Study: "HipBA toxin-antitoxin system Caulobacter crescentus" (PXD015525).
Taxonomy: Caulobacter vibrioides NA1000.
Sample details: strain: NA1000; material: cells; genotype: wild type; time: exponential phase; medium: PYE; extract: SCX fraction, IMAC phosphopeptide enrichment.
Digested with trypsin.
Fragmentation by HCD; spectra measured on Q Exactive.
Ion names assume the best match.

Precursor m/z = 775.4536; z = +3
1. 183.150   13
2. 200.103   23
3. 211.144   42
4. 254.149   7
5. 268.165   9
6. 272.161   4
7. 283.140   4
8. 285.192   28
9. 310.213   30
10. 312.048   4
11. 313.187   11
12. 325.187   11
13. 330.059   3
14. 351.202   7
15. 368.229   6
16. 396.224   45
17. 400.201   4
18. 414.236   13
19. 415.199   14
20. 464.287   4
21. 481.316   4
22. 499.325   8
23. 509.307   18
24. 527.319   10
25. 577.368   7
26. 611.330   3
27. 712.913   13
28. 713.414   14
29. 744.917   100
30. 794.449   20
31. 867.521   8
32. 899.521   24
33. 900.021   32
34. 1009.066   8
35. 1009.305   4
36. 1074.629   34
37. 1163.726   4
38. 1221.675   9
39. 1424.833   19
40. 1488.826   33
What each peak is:
ion	m/z
y10	1074.629
y11	1221.675
y11++	611.330
y14	1488.826
y14++	744.917
y15++	794.449
y17++	899.521
b3	200.103
b4	313.187
b5	414.236
b6	527.319
y5-NH3	499.325
y14-CH4SO	1424.833
y14-CH4SO++	712.913
y17-CH4SO++	867.521
b5-H2O	396.224
b6-H2O	509.307
a4	285.192
internal IP-CO	183.150
internal IP	211.144
internal VPG	254.149
internal PGI	268.165
internal GIT	272.161
internal PIV	310.213
internal PGIM(ox)	415.199
internal PIVPG	464.287
internal PIVPGI	577.368
y14-CH4SO++ M+1	713.414
y17++ M+1	900.021
Suggested sequence: AAGITIPIVPGIM(ox)PVTNFAGLKK - 0.90
PTMs: oxidation on M13
Formula: C108H182N26O28S
Calculated mass: 2323.3338 Da
Share of listed intensity explained: 91%
Bond coverage: 8 of 22
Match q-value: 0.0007
Source protein: Methylenetetrahydrofolate reductase (CCNA_02224, A0A0H3C9A8)
Protein's organism: Caulobacter vibrioides
Precursor neutral mass: 2323.339 Da